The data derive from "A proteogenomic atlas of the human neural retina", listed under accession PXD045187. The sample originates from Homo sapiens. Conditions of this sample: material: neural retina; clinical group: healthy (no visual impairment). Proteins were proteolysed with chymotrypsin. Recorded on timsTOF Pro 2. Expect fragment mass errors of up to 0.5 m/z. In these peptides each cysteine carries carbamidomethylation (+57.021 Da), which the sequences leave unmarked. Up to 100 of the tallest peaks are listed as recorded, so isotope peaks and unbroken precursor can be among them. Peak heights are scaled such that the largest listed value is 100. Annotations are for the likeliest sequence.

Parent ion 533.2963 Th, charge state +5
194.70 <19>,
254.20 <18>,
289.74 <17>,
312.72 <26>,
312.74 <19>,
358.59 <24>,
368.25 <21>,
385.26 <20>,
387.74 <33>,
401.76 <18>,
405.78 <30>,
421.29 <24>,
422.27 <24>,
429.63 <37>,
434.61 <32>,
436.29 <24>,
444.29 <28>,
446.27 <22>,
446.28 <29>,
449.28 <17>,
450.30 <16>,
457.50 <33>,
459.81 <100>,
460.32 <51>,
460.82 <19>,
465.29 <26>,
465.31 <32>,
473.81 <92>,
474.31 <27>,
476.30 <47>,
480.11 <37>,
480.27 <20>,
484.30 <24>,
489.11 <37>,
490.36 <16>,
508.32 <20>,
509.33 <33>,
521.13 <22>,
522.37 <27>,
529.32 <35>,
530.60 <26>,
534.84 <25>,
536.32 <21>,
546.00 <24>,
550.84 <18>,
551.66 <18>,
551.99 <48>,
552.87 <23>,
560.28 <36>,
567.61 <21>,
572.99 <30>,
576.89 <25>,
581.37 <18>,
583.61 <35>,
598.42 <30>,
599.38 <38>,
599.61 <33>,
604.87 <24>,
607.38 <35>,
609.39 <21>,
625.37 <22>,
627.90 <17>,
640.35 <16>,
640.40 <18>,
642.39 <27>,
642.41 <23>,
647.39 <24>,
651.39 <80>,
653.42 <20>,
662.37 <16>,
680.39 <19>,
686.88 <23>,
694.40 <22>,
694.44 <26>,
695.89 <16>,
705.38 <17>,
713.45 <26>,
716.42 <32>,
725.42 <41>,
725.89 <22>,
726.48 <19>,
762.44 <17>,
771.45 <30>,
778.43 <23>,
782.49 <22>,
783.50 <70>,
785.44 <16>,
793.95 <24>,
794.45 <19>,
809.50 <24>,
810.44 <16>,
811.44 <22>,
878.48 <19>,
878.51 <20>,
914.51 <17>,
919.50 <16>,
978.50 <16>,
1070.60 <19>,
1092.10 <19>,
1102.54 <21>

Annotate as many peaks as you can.
b2 254.20, b12+++ 434.61, b8++ 473.81, b10++ 550.84, b11++ 607.38, y5 651.39, b6 680.39, y13++ 725.42, b22+++ 771.45, b7 809.50, b17++ 878.51, y8 978.50

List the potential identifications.
RPKIKGEHPGLSIGDVAKKLGEM(ox)W
Estimated confidence: very high, 98%
Next best: none close

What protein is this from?
High mobility group protein B1 (HMGB1, P09429), residues 110 to 133.